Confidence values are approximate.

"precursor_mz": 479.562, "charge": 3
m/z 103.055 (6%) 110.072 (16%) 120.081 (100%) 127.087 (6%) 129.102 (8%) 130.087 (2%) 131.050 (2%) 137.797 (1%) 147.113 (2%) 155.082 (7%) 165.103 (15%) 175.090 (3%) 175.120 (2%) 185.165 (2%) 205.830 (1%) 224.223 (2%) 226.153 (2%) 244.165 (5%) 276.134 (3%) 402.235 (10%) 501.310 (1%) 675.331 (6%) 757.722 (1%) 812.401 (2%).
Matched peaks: 147.11 is y1 +K, 244.17 is y2 +P, 402.24 is y4 +TG, 675.33 is y7 +TGD, 276.13 is b2 +FQ, 129.10 is y1-18, 130.09 is y1-17, 226.15 is y2-18, 127.09 is internal GP-28, 155.08 is internal GP, 110.07 is imm. H, 120.08 is imm. F
Candidates:
1. FQAMFHTGDTGPK	high, 90%
Mods: none | Formula: C64H93N17O19S | Share of listed intensity explained: 81% | Bond coverage: 5 of 12 | Protein's organism: Sordaria macrospora | Precursor neutral mass: 1435.664 Da | Residues whose order the peaks leave open: F1-Q2, A3-H6, T7-D9, T10-G11

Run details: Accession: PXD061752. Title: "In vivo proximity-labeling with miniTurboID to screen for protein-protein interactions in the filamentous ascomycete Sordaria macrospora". The specimen is from Sordaria macrospora. Recorded for this sample: material: mycelium, biotin affinity-enriched proteins; medium: Biomalt maize medium. Cleavage enzyme: trypsin. Run on Q Exactive HF. Where isotope peaks gave a fragment's charge, it was converted to its singly charged m/z.